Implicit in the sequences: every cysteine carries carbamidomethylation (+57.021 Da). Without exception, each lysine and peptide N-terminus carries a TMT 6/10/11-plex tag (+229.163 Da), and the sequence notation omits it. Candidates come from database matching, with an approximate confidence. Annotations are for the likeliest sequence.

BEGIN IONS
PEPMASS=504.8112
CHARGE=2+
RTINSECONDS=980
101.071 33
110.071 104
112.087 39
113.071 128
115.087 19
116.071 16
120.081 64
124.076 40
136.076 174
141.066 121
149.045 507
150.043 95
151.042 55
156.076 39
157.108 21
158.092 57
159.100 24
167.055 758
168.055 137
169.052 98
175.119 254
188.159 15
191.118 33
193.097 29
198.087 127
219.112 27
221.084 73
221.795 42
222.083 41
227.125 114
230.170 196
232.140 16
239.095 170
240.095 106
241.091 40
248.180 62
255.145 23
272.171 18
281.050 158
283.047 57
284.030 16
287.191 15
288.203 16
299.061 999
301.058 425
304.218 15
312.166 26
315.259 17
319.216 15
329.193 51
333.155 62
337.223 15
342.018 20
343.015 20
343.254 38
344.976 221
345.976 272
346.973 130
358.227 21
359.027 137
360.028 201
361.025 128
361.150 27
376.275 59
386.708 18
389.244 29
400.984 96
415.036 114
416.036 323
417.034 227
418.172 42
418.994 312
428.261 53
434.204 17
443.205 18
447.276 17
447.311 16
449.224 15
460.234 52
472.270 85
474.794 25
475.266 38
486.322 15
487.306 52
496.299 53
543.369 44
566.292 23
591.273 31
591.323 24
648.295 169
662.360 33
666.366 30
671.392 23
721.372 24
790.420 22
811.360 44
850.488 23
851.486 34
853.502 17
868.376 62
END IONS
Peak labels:
y(1) +R 175.12
y(2) +G 232.14
y(6) 666.37
b(1) +L 343.25
b(3) +LS 543.37
b(5)++ +PH 389.24
y(1)-H2O 157.11
y(1)-NH3 158.09
y(4)-NH3 449.22
a(1) 315.26
precursor-NH3++ 496.30
H immonium 110.07
R-NH3 immonium 112.09
cleaved tag 230.17
Match: LLSPHGR [0.90]
Formula: C42[13C]4H78N13[15N]O11 | Mass error: -0.1 ppm | Protein: Class I SAM-dependent methyltransferase (E8L03_13100, A0ABX6NHS8) | Residues: 203-209 | Taxon: Oceanidesulfovibrio marinus | Neutral mass: 1007.608 Da | Order taken from the database: L2-S3, P4-H5

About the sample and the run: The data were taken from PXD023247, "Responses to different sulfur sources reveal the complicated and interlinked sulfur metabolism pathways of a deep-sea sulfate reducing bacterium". The sample was obtained from Oceanidesulfovibrio marinus. Sample conditions: run type: fraction series; strain: CS1; material: cells. Digestion was done with trypsin. Instrument: Q Exactive Plus; fragmentation: HCD.